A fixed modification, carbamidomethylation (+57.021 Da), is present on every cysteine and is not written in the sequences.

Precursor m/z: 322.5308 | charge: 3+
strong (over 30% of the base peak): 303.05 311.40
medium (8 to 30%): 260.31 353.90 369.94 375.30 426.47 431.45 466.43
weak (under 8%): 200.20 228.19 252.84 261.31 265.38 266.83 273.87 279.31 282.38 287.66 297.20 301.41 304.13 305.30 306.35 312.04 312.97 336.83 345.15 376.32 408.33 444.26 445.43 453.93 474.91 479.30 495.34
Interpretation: NLHILDLK
P(correct): 0.95
Chemical formula: C44H76N12O12 | Monoisotopic mass: 964.5706 Da | Matched intensity: 23% | Bonds covered: 4 of 7 | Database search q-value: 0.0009 | Residues the ladder does not order: H3-L5, L7-K8
Marked peaks: a2 (200.20), y2 (260.31), b6++ (353.90), y6++ (369.94), y3 (375.30), y3 M+1 (376.32), y7++ (426.47)

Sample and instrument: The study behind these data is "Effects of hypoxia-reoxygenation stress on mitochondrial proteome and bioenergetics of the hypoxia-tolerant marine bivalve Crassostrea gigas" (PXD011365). In terms of species, the sample is from Magallana gigas. Experimental condition: material: gill mitochondria; extract: phosphoprotein-enriched mitochondrial proteins. The proteins had been digested by trypsin. Fragment m/z values are accurate only to about 0.5.